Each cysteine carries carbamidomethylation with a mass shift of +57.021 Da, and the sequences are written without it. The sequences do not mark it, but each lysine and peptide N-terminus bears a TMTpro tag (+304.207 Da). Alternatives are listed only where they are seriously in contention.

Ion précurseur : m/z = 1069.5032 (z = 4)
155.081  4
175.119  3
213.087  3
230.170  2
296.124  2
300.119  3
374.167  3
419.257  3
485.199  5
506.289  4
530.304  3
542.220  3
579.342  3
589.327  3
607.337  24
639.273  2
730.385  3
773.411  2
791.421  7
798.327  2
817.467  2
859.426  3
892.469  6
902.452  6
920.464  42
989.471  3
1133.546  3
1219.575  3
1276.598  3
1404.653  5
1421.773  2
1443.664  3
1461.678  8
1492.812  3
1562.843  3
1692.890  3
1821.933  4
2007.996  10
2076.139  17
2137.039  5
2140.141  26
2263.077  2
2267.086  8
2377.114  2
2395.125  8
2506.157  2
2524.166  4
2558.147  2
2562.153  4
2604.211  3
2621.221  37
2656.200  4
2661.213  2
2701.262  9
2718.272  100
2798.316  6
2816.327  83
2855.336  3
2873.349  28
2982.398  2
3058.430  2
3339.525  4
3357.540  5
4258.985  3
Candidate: NSTPSEPDSGQGPPPEEEEGEEEAAKEEAEAQGVR, probability 90%
Modifications: only the fixed ones; Formula: C164[13C]14H278N44[15N]4O73; Calculated monoisotopic mass: 4273.9868 Da; Intensity explained: 27%; Cleavages seen: 14 of 34; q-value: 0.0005; Protein's organism: Rattus norvegicus; Measured neutral mass: 4273.984 Da; Residues the ladder does not order: P4-S5, P7-S9, P13-E23, A24-E27, A29-E30, A31-V34
Fragment annotation:
155.081  4 ?
175.119  3 y1
213.087  3 ?
230.170  2 ?
296.124  2 ?
300.119  3 internal PDS
374.167  3 ?
419.257  3 b1
485.199  5 internal PDSGQ
506.289  4 b2
530.304  3 y5
542.220  3 internal PDSGQG
579.342  3 a3
589.327  3 b3-H2O
607.337  24 b3
639.273  2 ?
730.385  3 y7
773.411  2 b5-H2O
791.421  7 b5
798.327  2 ?
817.467  2 ?
859.426  3 y8
892.469  6 a6
902.452  6 b6-H2O
920.464  42 b6
989.471  3 ?
1133.546  3 ?
1219.575  3 b9
1276.598  3 b10
1404.653  5 b11
1421.773  2 ?
1443.664  3 b12-H2O
1461.678  8 b12
1492.812  3 ?
1562.843  3 y12
1692.890  3 ?
1821.933  4 ?
2007.996  10 ?
2076.139  17 ?
2137.039  5 ?
2140.141  26 ?
2263.077  2 ?
2267.086  8 ?
2377.114  2 y19-NH3
2395.125  8 ?
2506.157  2 y20-NH3
2524.166  4 ?
2558.147  2 ?
2562.153  4 ?
2604.211  3 ?
2621.221  37 ?
2656.200  4 ?
2661.213  2 ?
2701.262  9 ?
2718.272  100 ?
2798.316  6 ?
2816.327  83 ?
2855.336  3 ?
2873.349  28 ?
2982.398  2 y25-NH3
3058.430  2 ?
3339.525  4 ?
3357.540  5 ?
4258.985  3 ?

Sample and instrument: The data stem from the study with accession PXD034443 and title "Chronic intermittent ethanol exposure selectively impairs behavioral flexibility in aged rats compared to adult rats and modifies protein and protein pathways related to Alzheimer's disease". The sample was obtained from Rattus norvegicus. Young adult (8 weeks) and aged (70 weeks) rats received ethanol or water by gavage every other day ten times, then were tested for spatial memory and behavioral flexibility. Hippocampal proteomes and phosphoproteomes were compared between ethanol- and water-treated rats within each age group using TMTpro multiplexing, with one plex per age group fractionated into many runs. Sample details: material: hippocampus; time: young adult (8 weeks old at start); tmt mix: ethanol gavage and water gavage rats; fraction: 20. Protease for the digest: trypsin. The instrument was Q Exactive HF.